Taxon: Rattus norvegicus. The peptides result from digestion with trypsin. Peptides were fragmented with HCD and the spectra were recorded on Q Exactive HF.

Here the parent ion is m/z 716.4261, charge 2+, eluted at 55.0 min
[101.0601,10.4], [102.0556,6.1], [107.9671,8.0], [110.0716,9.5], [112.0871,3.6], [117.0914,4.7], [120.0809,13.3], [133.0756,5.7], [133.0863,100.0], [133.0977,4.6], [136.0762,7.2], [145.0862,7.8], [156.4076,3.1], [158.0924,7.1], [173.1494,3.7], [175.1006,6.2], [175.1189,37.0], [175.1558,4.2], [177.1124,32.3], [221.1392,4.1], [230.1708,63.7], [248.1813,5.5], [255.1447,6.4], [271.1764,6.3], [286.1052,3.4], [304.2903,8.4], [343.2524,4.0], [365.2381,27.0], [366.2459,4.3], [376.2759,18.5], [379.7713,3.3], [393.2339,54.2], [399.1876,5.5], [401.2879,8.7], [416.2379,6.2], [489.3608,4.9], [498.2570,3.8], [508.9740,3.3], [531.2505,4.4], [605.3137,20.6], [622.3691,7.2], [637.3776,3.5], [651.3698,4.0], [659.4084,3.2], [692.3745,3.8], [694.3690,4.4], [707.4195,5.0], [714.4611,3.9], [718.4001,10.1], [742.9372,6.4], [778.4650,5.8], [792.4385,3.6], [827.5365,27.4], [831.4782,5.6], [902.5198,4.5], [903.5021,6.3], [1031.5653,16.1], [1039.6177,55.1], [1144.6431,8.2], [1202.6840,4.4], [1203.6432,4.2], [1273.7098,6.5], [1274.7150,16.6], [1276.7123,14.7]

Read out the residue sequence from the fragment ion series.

The precursor m/z of 716.4261 at charge 2+ translates to a neutral mass of 1430.838 Da.

y ladder as read from the C-terminus, with water plus a proton (19.018) as the base:
y1 175.1189: +156.1011 = R
y3 401.2879: +226.1690 = maybe L/I + L/I
y(n) 827.5365: +426.2486 = residues left unassigned
y(n) 1039.6177: +212.0812 = a gap (could be D + P, in either order)
Last y ion to whole peptide (MH+): 392.23 = Y with the terminal +229.16

The b ladder begins at 1.007 (a proton) and is read from the N-terminus:
b1 393.2339: +392.2266 = Y with the terminal +229.16
b3 605.3137: +212.0798 = a gap (could be D + P, in either order)
b4 718.4001: +113.0864 = L/I
b5 831.4782: +113.0781 = L/I
b6 902.5198: +71.0416 = A
b7 1031.5653: +129.0455 = E
b8 1144.6431: +113.0778 = L/I
Difference between MH+ less water and the last b ion: 269.19 = a gap (could be L/I + R, in either order)

From b 1144.6431, y 175.1189 and the neutral mass: 113.09 = L/I

What the steps support is [TMT6plex]-Y<212.0798>LLAELLR; they leave the rest open. L stands for leucine or isoleucine, which have the same mass.

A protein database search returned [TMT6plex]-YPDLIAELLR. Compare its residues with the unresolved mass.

- PD: calculated 212.080, observed 212.0798
Peptide mass: 1430.834 Da (calculated).

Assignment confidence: secure
Explained peaks: {"175.12": "y1", "401.29": "y3", "827.54": "y7", "1039.62": "y9", "393.23": "b1", "605.31": "b3", "718.40": "b4", "831.48": "b5", "902.52": "b6", "1031.57": "b7", "1144.64": "b8", "158.09": "y1-NH3", "271.18": "y2-NH3", "365.24": "a1", "707.42": "precursor-H2O++", "102.06": "Imm-E", "112.09": "Imm-R-NH3", "136.08": "Imm-Y", "230.17": "intact tag"}